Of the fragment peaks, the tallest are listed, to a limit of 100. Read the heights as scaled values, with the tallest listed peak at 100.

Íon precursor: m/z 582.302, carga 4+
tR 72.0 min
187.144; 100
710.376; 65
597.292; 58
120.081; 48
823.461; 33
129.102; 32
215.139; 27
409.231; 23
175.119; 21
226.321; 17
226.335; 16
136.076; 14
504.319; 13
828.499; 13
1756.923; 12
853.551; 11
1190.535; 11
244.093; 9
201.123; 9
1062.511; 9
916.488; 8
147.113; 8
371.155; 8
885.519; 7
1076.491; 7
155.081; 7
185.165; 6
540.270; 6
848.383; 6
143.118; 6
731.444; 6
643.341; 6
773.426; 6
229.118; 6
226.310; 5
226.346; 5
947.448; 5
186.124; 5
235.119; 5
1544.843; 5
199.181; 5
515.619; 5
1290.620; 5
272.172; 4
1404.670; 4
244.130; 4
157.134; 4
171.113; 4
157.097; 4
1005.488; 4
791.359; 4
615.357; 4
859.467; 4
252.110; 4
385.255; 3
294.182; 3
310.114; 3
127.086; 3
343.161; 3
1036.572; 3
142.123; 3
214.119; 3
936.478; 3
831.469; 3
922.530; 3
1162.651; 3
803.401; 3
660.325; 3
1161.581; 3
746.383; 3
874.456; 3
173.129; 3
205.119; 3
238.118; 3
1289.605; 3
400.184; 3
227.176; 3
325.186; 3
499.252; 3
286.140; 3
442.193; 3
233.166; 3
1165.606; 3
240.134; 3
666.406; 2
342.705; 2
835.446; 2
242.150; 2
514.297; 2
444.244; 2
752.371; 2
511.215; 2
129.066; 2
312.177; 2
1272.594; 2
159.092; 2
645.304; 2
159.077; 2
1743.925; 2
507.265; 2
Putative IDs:
1) TIIDKSSEMGVENVILGMPHR	confident, 99%
Elemental formula: C99H168N28O32S2
Matched intensity: 57%
Bonds covered: 14 of 20
Species: Rattus norvegicus
Residues whose order the peaks leave open: T1-I2, I3-E8
Fragment annotation:
ion	m/z
y1	175.119
y2	312.177
y3	409.231
y3 2+	205.119
y4	540.270
y5	597.292
y6	710.376
y7	823.461
y8	922.530
y9	1036.572
y10	1165.606
b2	215.139
b8	874.456
b9	1005.488
b10	1062.511
b11	1161.581
b12	1290.620
b13	1404.670
b14 2+	752.371
a2	187.144
GV-CO internal	129.102
LG-CO internal	143.118
GV internal	157.097
LG internal	171.113
NV-CO internal	186.124
II-CO internal	199.181
ID-CO internal	201.123
NV internal	214.119
II internal	227.176
ID internal	229.118
PH internal	235.119
EN internal	244.093
DK internal	244.130
GVE internal	286.140
VEN internal	343.161
GVEN internal	400.184
IDKS internal	444.244
Probably co-isolated: IAREEIFGPVQPLFK, charge 3, m/z 582.00; its peaks: y1 147.113, y2 294.182, y4 504.319, y6 731.444, y7 828.499, b7 859.467, y8 885.519, b8 916.488

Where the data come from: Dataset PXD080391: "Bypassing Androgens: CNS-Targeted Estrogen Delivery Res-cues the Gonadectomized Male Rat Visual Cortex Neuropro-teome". The material is from Rattus norvegicus. The sample: strain: Brown Norway; material: visual cortex; treatment: orchiectomy. Digest: trypsin. The mass spectrometer used for acquisition was Orbitrap Exploris 480.